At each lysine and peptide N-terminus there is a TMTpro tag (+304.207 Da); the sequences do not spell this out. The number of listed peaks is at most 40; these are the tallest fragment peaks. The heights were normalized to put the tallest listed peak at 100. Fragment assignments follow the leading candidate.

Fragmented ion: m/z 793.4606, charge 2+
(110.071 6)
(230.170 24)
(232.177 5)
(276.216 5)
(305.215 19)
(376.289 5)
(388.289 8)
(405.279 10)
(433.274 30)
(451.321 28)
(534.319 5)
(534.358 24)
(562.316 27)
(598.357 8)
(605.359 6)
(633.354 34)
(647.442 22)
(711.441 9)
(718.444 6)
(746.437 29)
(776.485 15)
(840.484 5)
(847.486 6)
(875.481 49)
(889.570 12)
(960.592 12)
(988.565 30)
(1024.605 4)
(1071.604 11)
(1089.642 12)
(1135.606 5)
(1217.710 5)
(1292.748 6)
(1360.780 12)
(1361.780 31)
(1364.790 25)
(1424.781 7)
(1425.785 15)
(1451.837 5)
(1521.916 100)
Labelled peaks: 875.48 -> b5; 633.35 -> b3; 988.57 -> b6; 433.27 -> b1; 746.44 -> b4; 451.32 -> y1; 562.32 -> b2; 534.36 -> y2-64; 647.44 -> y3-64; 305.22 -> intact tag; 776.49 -> y4-64; 889.57 -> y5-64; 1071.60 -> b7-64; 405.28 -> a1; 711.44 -> y3; 598.36 -> y2; 847.49 -> a5; 718.44 -> a4; 605.36 -> a3; 840.48 -> y4; 1135.61 -> b7; 534.32 -> a2; 1024.61 -> y6
Interpretation: QEALELM[+15.9949]K
Confidence in the match: 99%
Lower-ranked matches: none found
Mods: oxidation on M7 | Molecular formula: C57[13C]14H122N12[15N]4O21S | Error: +1.5 ppm | Matched intensity: 58% | Protein match: Biotinidase (Btd, Q8CIF4) | Location: 57-64 | Organism: Mus musculus | Measured neutral mass: 1584.907 Da | Order taken from the database: none

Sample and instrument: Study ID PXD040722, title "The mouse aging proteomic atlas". Sample origin: Mus musculus. Sample conditions: strain: C57BL/6J; genotype: wild type; mixed in run: ages 6, 15, 24 and 30 months. Digest: trypsin. Which instrument? Orbitrap Fusion Lumos.